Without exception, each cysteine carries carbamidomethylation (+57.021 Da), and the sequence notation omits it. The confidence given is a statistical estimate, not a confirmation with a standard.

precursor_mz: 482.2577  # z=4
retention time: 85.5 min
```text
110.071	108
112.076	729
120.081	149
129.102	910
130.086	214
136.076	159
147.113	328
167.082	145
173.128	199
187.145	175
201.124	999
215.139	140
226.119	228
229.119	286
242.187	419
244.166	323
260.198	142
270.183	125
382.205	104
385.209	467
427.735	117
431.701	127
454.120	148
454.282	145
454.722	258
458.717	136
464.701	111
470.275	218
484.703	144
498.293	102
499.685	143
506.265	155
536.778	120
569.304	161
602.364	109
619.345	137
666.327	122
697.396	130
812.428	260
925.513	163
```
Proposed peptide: DIK(fo)LENLM(ox)LDKDGHIK
Confidence: speculative
Lower-ranked matches: DLK(fo)LENLM(ox)LDKDGHIK (speculative); (fo)-DIKLENLM(ox)LDKDGHIK (speculative)
Precursor neutral mass: 1925.002 Da
Annotated peaks under the best match: 147.113 [y1]; 260.198 [y2]; 454.282 [y4]; 569.304 [y5]; 697.396 [y6]; 812.428 [y7]; 925.513 [y8]; 536.778 [y9^2]; 229.119 [b2]; 385.209 [b3]; 498.293 [b4]; 427.735 [b7^2]; 129.102 [y1-H2O]; 130.086 [y1-NH3]; 242.187 [y2-H2O]; 201.124 [a2]; 270.183 [IK(fo) internal]; 110.071 [imm(H)]

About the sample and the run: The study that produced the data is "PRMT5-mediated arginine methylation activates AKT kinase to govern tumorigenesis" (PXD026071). Organism: Homo sapiens. Conditions of this sample: strain: HEK293T; material: cells; genotype: HA-AKT1 overexpression; time: 48 h post transfection; extract: HA immunoprecipitation, AKT1 gel band. For digestion, trypsin was used. Precursors were fragmented using HCD; instrument: Orbitrap Fusion Lumos.